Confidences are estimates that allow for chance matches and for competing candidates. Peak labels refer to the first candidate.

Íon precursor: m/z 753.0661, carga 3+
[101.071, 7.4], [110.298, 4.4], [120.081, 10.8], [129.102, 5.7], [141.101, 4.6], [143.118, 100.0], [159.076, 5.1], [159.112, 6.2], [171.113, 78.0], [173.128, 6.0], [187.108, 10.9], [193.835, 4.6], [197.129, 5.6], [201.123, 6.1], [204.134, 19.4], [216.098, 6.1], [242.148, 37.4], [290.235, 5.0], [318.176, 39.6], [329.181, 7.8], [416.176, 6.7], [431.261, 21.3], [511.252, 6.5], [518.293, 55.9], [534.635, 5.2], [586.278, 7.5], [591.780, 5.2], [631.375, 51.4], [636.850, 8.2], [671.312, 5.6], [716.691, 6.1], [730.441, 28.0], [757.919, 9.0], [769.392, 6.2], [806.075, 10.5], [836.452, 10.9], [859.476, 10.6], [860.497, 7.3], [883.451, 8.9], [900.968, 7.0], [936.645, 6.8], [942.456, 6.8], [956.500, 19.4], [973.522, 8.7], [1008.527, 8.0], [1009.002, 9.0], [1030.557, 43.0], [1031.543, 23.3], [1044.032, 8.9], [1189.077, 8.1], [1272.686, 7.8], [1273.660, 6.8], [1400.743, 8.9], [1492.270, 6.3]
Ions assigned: 518.29 [y5], 631.38 [y6], 1030.56 [y10], 318.18 [y3], 242.15 [internal-GLA], 730.44 [y7], 431.26 [y4], 204.13 [y2], 956.50 [y9-NH3], 187.11 [y2-NH3], 859.48 [y8], 973.52 [y9], 329.18 [internal-GLAS], 101.07 [Q immonium], 416.18 [internal-ASQE], 129.10 [y1-H2O]
Suggested sequence: NGLASQEGTIQKGNEVLSINGK, high
Formula: C94H161N29O35 | Explained intensity: 45% | Cleavages seen: 9 of 21 | Source protein: Pro-interleukin-16 (IL16, Q14005) | Taxon: Homo sapiens | Neutral mass: 2256.176 Da

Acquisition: Taxon: Homo sapiens. Sample conditions: extract: diGly (K-epsilon-GG) ubiquitin remnant enrichment; method: triplex SILAC (light/medium/heavy), basic reversed-phase fractionation, Q Exactive; silac mix: light DMSO, medium lenalidomide 1 uM, heavy lenalidomide 10 uM; fraction: 7. Fragmentation type: HCD.